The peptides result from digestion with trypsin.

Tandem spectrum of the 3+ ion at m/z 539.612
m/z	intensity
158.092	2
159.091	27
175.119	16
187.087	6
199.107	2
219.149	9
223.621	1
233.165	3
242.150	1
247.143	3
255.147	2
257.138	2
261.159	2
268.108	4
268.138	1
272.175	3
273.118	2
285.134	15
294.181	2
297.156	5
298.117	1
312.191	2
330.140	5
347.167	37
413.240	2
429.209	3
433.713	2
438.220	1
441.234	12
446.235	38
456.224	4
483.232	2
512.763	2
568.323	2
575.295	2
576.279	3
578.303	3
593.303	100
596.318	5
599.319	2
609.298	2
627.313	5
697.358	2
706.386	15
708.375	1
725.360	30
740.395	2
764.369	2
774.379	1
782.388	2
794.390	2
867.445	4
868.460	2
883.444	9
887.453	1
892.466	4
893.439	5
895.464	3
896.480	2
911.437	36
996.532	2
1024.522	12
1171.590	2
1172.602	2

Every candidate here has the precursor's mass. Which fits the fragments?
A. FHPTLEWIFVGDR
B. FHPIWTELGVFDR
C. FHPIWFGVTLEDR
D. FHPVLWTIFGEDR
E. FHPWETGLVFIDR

FHPTLEWIFVGDR, option A.

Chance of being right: 0.99
Marked peaks:
y1: 175.12
y3: 347.17
y4: 446.24
y4^2+: 223.62
y5: 593.30
y5^2+: 297.16
y6: 706.39
y7: 892.47
b2: 285.13
b4: 483.23
b5: 596.32
b6: 725.36
b7: 911.44
b7^2+: 456.22
b8: 1024.52
b8^2+: 512.76
b9: 1171.59
y1-NH3: 158.09
y2-NH3: 273.12
y3-NH3: 330.14
y4-NH3: 429.21
y5-H2O: 575.30
y5-NH3: 576.28
y7-NH3^2+: 438.22
b5-H2O: 578.30
a2: 257.14
a5: 568.32
a7: 883.44
a8: 996.53
PT internal: 199.11
FV-CO internal: 219.15
IF-CO internal: 233.17
FV internal: 247.14
IF internal: 261.16
PTL-H2O internal: 294.18
PTL internal: 312.19
PTLE internal: 441.23
PTLEW internal: 627.31
PTLEWI internal: 740.40
imm W: 159.09
b9 13C: 1172.60